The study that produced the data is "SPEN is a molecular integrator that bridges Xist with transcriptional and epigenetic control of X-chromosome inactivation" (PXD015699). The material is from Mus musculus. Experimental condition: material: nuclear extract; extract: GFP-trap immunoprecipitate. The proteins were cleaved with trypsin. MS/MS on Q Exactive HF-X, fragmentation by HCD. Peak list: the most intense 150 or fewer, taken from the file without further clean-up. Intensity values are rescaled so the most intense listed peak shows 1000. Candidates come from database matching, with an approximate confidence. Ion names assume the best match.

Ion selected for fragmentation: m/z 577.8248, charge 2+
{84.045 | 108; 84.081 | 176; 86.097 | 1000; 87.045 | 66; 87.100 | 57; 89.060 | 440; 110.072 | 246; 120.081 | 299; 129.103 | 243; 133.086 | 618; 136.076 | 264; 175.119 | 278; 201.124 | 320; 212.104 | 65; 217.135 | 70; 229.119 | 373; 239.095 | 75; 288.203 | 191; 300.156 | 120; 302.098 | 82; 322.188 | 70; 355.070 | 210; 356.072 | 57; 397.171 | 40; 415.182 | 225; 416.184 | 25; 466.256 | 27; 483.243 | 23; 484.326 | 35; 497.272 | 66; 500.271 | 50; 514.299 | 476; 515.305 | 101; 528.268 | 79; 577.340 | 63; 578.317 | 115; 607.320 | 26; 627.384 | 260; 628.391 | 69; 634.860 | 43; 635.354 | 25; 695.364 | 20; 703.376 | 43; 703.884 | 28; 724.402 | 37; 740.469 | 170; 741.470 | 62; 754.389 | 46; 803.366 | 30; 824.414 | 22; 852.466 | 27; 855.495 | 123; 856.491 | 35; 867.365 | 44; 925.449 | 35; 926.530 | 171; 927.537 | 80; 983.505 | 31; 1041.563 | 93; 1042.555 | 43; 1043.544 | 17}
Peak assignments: y1 at 175.119, y2 at 288.203, y4 at 514.299, y5 at 627.384, y6 at 740.469, y7 at 855.495, y8 at 926.530, y9 at 1041.563, b2 at 229.119, b3 at 300.156, b4 at 415.182, b5 at 528.268, y4-NH3 at 497.272, b4-H2O at 397.171, a2 at 201.124, a5 at 500.271, DAD internal at 302.098, immonium E-H2O at 84.045, immonium L/I at 86.097, immonium L/I isotope at 87.100, b4 isotope at 416.184, y4 isotope at 515.305, y5 isotope at 628.391, y6 isotope at 741.470, y7 isotope at 856.491, y8 isotope at 927.537
Putative peptide: LDADIIPELR 99%
Calculated monoisotopic mass: 1153.6343 Da
Intensity explained: 56%
Bond coverage: 8 of 9
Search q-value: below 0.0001
Species: Mus musculus
Order taken from the database: P7-E8